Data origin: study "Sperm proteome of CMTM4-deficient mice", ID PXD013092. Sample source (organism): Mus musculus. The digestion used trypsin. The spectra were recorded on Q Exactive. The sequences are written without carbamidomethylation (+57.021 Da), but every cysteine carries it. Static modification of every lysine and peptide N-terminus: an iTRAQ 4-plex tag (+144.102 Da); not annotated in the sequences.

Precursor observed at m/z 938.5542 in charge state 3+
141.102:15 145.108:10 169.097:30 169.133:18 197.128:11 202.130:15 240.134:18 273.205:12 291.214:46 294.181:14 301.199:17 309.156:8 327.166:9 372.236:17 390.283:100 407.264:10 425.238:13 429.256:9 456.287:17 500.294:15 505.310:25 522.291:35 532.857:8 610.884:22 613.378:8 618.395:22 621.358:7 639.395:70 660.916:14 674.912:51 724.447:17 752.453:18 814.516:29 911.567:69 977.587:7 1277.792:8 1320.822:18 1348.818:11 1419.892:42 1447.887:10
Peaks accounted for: 291.214 is y1 +K, 390.283 is y2 +V, 505.310 is y3 +D, 618.395 is y4 +L, 814.516 is y6 +PV, 911.567 is y7 +P, 456.287 is y7 2+, 202.130 is b1 +G, 301.199 is b2 +V, 372.236 is b3 +A, 429.256 is b4 +G, 500.294 is b5 +A, 613.378 is b6 +L, 610.884 is b11 2+, 639.395 is b12 2+ +G, 1348.818 is b13 +A, 674.912 is b13 2+, 1447.887 is b14 +V, 724.447 is b14 2+, 752.453 is b7-NH3, 273.205 is a2, 1320.822 is a13, 1419.892 is a14, 141.102 is int PA-CO, 169.097 is int PA, 169.133 is int VP-CO, 197.128 is int VP, 240.134 is int PAA, 294.181 is int PPV, 327.166 is int PAAS, 407.264 is int PPVL, 425.238 is int PVLD, 522.291 is int PPVLD, 621.358 is int PPVLDV, 145.108 is intact tag
Peptide candidates:
* GVAGALRPLLQGAVPAASEPPVLDVK, probability 0.99
Modifications: only the fixed ones | Calculated mass: 2812.6418 Da | Precursor mass error: -0.4 ppm | Explained intensity: 95% | Protein's organism: Mus musculus | Measured neutral mass: 2812.641 Da | Order taken from the database: R7-Q11, P15-E19, P21-V22